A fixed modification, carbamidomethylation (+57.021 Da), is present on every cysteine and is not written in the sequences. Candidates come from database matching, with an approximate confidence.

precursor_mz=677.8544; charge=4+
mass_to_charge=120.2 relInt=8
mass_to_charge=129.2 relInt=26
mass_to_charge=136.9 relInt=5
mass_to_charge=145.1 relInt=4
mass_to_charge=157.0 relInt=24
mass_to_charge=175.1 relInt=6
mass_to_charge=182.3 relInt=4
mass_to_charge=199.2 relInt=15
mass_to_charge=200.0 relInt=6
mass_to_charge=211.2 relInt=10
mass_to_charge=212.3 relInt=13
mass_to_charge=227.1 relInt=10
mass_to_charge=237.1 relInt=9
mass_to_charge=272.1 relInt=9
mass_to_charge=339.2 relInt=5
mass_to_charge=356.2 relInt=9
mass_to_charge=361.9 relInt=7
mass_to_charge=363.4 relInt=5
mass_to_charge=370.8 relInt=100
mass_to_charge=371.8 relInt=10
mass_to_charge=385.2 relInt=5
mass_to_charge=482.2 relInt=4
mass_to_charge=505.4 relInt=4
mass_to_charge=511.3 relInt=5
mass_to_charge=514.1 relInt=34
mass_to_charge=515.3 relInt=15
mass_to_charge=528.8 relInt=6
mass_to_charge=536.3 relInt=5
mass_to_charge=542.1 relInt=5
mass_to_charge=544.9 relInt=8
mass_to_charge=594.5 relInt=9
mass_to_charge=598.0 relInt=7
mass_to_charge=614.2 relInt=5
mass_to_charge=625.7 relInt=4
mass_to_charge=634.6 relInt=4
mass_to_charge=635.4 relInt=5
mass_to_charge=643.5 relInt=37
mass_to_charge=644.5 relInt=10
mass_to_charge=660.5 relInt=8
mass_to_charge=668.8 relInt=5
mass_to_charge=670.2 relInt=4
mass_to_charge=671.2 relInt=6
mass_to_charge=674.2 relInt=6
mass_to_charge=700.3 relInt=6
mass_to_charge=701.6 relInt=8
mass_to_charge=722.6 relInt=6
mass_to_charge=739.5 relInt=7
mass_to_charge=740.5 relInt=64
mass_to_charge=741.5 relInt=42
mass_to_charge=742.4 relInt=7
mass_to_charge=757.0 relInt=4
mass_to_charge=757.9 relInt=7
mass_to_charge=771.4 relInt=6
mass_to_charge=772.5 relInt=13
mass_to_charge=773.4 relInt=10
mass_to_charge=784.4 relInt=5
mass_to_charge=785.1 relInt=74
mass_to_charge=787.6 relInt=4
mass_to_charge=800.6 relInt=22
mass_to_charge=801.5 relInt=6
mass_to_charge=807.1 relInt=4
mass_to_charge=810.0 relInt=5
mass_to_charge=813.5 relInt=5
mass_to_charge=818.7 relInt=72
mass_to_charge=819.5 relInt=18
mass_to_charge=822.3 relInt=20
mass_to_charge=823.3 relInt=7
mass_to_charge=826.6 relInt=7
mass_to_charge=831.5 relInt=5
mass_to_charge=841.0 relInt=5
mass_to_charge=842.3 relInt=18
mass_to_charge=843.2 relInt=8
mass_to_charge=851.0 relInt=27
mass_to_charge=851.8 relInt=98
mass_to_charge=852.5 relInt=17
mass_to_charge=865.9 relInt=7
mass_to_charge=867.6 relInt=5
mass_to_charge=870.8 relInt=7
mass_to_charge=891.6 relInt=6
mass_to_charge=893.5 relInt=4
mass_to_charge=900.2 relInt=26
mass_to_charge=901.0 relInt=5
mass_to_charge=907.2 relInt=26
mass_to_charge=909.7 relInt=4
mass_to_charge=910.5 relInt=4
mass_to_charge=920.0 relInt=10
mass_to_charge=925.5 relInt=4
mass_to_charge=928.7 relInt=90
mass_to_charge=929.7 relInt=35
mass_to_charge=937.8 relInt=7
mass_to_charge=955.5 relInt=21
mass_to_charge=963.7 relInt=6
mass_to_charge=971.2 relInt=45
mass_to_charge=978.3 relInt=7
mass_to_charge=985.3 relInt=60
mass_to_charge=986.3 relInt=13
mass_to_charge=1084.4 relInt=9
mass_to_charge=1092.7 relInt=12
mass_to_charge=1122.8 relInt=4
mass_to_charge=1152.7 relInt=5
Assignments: y(1) (175.1), y(2) (272.1), y(5) (643.5), y(6) (740.5), y(6)^2+ (370.8), y(8) (910.5), y(15)^2+ (842.3), y(21)^3+ (785.1), y(22)^3+ (818.7), y(23)^3+ (851.8), b(8) (800.6), b(17)^2+ (900.2), b(18)^2+ (928.7), b(19)^2+ (985.3), a(2) (129.2), a(8) (772.5), y(4) or b(10)^2+ (514.1), imm F (120.2), y(5) M+1 (644.5), b(8) M+1 (801.5)
First choice: GVVTTARDPEGRPTVFDGLPEELPR
Assignment confidence: 0.99
Other contenders: none
PTMs: none
Cleavages seen: 11 of 24
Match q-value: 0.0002
Protein match: Pseudouridine synthase (KEC54_21785, A0AAX3WC06)
Taxon: Methylorubrum extorquens
Measured neutral mass: 2707.388 Da
Order not fixed by the main ion series: G1-V2, T5-D8, P9-E10, G11-D17, E21-L23

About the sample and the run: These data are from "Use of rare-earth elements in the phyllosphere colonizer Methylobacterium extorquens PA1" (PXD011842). The sample was sourced from Methylorubrum extorquens PA1. Recorded for this sample: strain: PA1; material: bacterial cells. Digestion of the proteins employed trypsin. For these measurements the instrument was Orbitrap Fusion and fragmentation was done by HCD. Low-resolution MS/MS; allow 0.5 m/z on fragment masses.